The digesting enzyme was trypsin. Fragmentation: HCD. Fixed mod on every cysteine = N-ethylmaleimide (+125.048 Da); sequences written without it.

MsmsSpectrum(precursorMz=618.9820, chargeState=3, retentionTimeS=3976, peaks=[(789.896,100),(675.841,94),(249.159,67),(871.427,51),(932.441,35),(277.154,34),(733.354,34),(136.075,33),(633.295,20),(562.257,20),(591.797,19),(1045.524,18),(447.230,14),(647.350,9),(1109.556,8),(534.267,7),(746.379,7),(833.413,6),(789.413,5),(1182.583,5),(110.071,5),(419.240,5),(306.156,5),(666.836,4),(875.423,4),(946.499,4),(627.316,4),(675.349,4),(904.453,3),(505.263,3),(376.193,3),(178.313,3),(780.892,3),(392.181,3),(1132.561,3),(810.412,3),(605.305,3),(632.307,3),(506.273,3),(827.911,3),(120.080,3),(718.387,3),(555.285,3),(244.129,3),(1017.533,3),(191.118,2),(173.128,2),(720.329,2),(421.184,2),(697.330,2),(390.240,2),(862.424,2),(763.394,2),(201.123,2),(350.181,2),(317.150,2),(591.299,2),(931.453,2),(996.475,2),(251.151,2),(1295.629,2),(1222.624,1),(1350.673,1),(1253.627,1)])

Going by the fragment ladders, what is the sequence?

For the precursor at m/z 618.9820 in charge state 3+, the neutral mass is 1853.924 Da.

Take water plus a proton (19.018) as the start and read the y series from the C-terminus:
y ion 376.193: +357.175 = an unread stretch
y ion 447.230: +71.037 = A
y ion 562.257: +115.027 = a mass that would fit D
y ion 633.295: +71.038 = A
y ion 746.379: +113.084 = L/I
y ion 875.423: +129.044 = E
y ion 932.441: +57.018 = G
y ion 1045.524: +113.083 = L/I
y ion 1182.583: +137.059 = H
y ion 1253.627: +71.044 = A
y ion 1350.673: +97.046 = P
From: last y ion; to: whole peptide (MH+); difference: 504.26 = an unread stretch

From the N-terminus, the b series, with one proton (1.007) as its origin:
b2 277.154: +276.147 = a gap consistent with L/I + Y
b3 390.240: +113.086 = L/I
b4 505.263: +115.023 = D
b ion 810.412: +305.149 = an unread stretch
b ion 1109.556: +299.144 = a gap consistent with L/I + W

The steps fix [276.147]LDPAHLGELA[115.027]A[357.175], where a mass stands for residues that they leave open. Leu and Ile weigh the same, so both are written L.

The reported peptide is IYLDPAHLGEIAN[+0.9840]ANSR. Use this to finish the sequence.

276.147 = IY (calculated 276.147)
115.027 = N[+0.9840] (calculated 115.027)
357.175 = NSR (calculated 357.176)
Whole peptide: calculated 1853.927 Da, measured 1853.924.

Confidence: near certain
Ion assignments: [(110.071, "immonium H"), (136.075, "immonium Y"), (249.159, "a2"), (251.151, "int HL"), (277.154, "b2"), (306.156, "int PAH"), (317.150, "y6²⁺"), (376.193, "y3"), (390.240, "b3"), (392.181, "int YLD"), (419.240, "int PAHL"), (421.184, "int DPAH"), (447.230, "y4"), (505.263, "b4"), (555.285, "b10²⁺"), (562.257, "y5"), (591.797, "y11²⁺"), (605.305, "int PAHLGE"), (627.316, "y12²⁺"), (633.295, "y6"), (647.350, "b12²⁺"), (666.836, "y13-H2O²⁺"), (675.841, "y13²⁺"), (733.354, "y14²⁺"), (746.379, "y7"), (780.892, "y15-H2O²⁺"), (789.896, "y15²⁺"), (810.412, "b7"), (862.424, "y16-H2O²⁺"), (871.427, "y16²⁺"), (875.423, "y8"), (932.441, "y9"), (1045.524, "y10"), (1109.556, "b10"), (1182.583, "y11"), (1253.627, "y12"), (1350.673, "y13")]